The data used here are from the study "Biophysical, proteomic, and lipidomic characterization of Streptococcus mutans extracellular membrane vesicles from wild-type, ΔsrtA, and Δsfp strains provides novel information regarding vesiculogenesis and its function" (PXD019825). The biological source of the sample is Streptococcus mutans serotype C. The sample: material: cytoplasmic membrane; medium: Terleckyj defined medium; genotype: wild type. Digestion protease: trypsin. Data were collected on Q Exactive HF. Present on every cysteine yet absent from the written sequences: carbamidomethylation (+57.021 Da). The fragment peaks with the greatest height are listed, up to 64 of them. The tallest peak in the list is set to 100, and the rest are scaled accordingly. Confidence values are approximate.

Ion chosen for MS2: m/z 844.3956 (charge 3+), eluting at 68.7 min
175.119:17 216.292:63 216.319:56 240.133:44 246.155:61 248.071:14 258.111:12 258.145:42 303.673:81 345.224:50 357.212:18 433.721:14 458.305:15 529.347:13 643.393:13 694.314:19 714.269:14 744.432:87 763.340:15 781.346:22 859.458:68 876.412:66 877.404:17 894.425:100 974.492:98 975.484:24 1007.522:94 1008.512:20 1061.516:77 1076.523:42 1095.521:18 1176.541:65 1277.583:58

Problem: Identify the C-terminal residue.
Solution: Arginine [R].

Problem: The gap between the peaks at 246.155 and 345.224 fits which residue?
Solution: Observed difference: 99.069. Matching residue: valine (V). Residue mass: 99.068.

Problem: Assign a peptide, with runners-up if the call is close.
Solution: AGIEHADSLISCTDSDDTNALVAR (near certain)

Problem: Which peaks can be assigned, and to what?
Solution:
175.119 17 y1
216.292 63 unknown
216.319 56 unknown
240.133 44 unknown
246.155 61 y2
248.071 14 SC internal
258.111 12 unknown
258.145 42 unknown
303.673 81 unknown
345.224 50 y3
357.212 18 unknown
433.721 14 unknown
458.305 15 y4
529.347 13 y5
643.393 13 y6
694.314 19 b7
714.269 14 unknown
744.432 87 y7
763.340 15 b8-H2O
781.346 22 b8
859.458 68 y8
876.412 66 b9-H2O
877.404 17 unknown
894.425 100 b9
974.492 98 y9
975.484 24 unknown
1007.522 94 b10
1008.512 20 unknown
1061.516 77 y10
1076.523 42 b11-H2O
1095.521 18 unknown
1176.541 65 y11
1277.583 58 y12

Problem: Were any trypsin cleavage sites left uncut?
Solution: Missed sites: 0.

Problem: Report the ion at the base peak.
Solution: The peak at m/z 894.425 is b9: the first 9 residues (AGIEHADSL), charge 1+.

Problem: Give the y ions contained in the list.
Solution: y1, y2, y3, y4, y5, y6, y7, y8, y9, y10, y11 and y12.